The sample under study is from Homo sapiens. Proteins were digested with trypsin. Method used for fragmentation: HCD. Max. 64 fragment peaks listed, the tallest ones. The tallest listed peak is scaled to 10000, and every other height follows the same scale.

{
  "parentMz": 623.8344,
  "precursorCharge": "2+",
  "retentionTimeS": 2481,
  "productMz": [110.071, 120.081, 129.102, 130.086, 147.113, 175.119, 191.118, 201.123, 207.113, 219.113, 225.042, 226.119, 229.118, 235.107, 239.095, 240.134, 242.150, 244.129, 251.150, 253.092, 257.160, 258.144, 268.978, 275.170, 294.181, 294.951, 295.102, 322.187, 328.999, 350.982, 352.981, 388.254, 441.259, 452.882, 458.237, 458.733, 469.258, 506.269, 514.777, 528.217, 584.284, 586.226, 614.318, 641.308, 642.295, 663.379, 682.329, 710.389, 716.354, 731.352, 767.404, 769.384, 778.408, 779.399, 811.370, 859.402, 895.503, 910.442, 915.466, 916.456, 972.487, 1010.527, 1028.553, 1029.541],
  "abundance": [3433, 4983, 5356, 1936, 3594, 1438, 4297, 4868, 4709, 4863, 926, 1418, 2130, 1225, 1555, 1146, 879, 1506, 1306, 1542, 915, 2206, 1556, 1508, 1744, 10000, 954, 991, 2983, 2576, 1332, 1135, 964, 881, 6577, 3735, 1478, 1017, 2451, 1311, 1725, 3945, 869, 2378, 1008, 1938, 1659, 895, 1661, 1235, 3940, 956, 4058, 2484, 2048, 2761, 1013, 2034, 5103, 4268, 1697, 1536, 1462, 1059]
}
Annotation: 147.113: y1, 275.170: y2, 388.254: y3, 663.379: y5, 778.408: y6, 915.466: y7, 458.237: y7²⁺, 1028.553: y8, 514.777: y8²⁺, 219.113: b2, 469.258: b4, 584.284: b5, 731.352: b6, 859.402: b7, 972.487: b8, 129.102: y1-H2O, 130.086: y1-NH3, 257.160: y2-H2O, 258.144: y2-NH3, 1010.527: y8-H2O, 506.269: y8-NH3²⁺, 191.118: a2, 441.259: a4, 242.150: internal QL, 251.150: internal IH, 253.092: internal HD, 528.217: internal HDFQ, 110.071: imm H, 120.081: imm F
Match: AFIHDFQLQK (0.99)
Monoisotopic mass: 1245.6506 Da | Precursor mass error: +2.9 ppm | Intensity explained: 48% | Backbone bonds with an ion: 8 of 9 | Measured neutral mass: 1245.654 Da | Stretches of unproven order: A1-F2